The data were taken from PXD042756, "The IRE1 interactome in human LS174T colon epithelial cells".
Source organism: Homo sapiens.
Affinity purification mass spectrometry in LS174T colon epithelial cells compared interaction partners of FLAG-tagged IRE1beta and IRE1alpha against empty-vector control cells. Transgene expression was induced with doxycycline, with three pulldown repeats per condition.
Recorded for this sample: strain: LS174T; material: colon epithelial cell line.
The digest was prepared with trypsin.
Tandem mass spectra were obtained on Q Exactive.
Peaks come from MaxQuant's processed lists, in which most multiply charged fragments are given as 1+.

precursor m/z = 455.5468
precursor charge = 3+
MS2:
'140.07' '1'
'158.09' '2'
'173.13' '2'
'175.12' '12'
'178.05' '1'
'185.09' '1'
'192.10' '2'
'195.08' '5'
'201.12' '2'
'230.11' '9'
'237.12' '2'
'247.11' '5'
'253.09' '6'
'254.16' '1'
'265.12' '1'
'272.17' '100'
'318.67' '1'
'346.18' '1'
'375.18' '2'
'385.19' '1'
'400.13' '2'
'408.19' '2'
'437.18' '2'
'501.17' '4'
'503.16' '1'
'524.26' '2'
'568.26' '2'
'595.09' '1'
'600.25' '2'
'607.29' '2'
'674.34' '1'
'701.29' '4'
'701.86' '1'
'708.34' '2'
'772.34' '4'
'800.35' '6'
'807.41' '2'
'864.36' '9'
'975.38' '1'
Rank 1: TQYTVTM[+15.9949]HDPR, secure
Mods: oxidation on M7
Formula: C57H89N17O20S
Calculated monoisotopic mass: 1363.6190 Da
Precursor error: -0.4 ppm
Backbone bonds with an ion: 5 of 10
Protein: Serine/threonine-protein kinase/endoribonuclease IRE2 (ERN2, Q76MJ5)
Organism: Homo sapiens
Annotated peaks:
272.17	y2
175.12	y1
230.11	b2
253.09	HD internal
247.11	YT-H2O internal
772.34	y6
501.17	TM[+15.9949]HD internal
708.34	y6-CH4SO
237.12	YT-CO internal
807.41	y7-CH4SO
524.26	y4
568.26	y9++
173.13	TV-CO internal
201.12	TV internal
158.09	y1-NH3
400.13	M[+15.9949]HD internal
607.29	y5-CH4SO
254.16	y2-H2O
265.12	YT internal